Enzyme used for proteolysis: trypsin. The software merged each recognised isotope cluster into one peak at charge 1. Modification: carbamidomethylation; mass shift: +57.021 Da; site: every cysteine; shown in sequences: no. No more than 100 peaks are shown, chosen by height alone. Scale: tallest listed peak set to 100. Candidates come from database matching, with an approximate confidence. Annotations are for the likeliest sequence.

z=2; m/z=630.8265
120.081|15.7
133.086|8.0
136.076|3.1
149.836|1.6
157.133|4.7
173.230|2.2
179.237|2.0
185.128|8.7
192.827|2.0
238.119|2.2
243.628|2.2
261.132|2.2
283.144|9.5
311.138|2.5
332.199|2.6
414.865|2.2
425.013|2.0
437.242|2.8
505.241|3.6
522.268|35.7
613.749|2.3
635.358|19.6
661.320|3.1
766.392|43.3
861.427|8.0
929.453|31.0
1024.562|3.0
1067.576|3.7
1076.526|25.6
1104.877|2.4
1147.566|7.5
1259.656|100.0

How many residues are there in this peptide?
Peptide length = 10 residues.

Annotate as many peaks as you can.
120.081 (F immonium), 136.076 (Y immonium), 157.133 (a2), 185.128 (b2), 283.144 (FY-CO internal), 311.138 (FY internal), 332.199 (b3), 505.241 (y4-NH3), 522.268 (y4), 635.358 (y5), 766.392 (y6), 929.453 (y7), 1076.526 (y8), 1147.566 (y9)

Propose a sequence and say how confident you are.
LAFYMIPYSR
Match probability: 99%